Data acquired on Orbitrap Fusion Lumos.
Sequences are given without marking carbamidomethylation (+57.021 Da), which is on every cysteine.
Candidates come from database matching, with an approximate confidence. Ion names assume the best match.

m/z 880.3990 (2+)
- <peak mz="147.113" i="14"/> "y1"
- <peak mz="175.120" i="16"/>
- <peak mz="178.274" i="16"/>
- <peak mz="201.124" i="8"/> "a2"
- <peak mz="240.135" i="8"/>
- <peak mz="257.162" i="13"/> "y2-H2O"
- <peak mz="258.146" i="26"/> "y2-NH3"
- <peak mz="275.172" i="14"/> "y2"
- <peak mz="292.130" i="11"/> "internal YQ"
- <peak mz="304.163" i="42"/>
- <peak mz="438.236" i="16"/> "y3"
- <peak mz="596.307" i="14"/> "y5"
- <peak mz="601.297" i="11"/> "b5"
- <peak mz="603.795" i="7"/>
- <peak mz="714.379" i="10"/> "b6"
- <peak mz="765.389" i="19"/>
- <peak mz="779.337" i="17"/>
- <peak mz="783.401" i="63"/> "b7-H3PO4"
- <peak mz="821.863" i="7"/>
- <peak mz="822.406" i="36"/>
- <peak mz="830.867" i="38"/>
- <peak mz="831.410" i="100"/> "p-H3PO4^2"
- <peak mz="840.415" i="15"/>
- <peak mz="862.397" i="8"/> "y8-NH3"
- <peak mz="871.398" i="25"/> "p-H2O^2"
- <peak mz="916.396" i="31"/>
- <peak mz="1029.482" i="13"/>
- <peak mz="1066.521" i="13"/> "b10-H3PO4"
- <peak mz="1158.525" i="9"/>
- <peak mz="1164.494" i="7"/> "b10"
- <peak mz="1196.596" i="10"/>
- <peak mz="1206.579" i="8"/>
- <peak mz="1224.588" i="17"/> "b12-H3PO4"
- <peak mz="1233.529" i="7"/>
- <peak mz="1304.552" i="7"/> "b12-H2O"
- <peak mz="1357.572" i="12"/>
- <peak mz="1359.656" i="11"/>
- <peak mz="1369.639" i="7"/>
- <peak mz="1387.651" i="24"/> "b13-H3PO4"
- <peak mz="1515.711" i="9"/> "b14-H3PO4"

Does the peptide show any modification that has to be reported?
Yes, namely phosphorylation on S7.

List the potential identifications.
EVESRLS[Phospho]PGESAYQK
Certainty: confident
Next best: none

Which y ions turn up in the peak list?
y1, y2, y3 and y5.

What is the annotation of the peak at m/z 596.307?
Peak m/z 596.307 -> y5: the last 5 residues (SAYQK), charge 1+.